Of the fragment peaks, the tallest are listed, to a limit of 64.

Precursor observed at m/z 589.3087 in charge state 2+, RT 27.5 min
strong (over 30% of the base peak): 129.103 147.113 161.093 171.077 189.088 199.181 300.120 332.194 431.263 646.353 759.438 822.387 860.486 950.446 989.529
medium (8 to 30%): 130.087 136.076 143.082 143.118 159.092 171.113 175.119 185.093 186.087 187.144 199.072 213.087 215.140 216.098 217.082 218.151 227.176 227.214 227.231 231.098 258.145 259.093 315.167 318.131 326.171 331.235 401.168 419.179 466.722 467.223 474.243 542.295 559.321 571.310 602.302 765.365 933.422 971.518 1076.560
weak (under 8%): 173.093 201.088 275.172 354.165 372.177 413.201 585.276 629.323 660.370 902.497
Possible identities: {"TSETLSQVGQK": "very high"}
PTMs: none | Formula: C48H84N14O20 | Calculated monoisotopic mass: 1176.5986 Da | Mass error: +3.6 ppm | Explained intensity: 66% | Organism: Danio rerio | Residues the ladder does not order: none
Annotation: 147.113 (y_1), 275.172 (y_2), 332.194 (y_3), 431.263 (y_4), 559.321 (y_5), 646.353 (y_6), 759.438 (y_7), 860.486 (y_8), 989.529 (y_9), 1076.560 (y_10), 189.088 (b_2), 318.131 (b_3), 419.179 (b_4), 129.103 (y_1-H2O), 130.087 (y_1-NH3), 258.145 (y_2-NH3), 315.167 (y_3-NH3), 542.295 (y_5-NH3), 629.323 (y_6-NH3), 971.518 (y_9-H2O), 171.077 (b_2-H2O), 300.120 (b_3-H2O), 401.168 (b_4-H2O), 161.093 (a_2), 186.087 (internal GQ), 187.144 (internal TL-CO), 199.072 (internal SE-H2O), 213.087 (internal ET-H2O), 215.140 (internal TL), 216.098 (internal SQ), 217.082 (internal SE), 231.098 (internal ET)

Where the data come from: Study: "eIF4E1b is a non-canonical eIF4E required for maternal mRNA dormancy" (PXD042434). This sample is of Danio rerio origin. Enzymatic digestion was performed using trypsin. The data were collected using HCD fragmentation.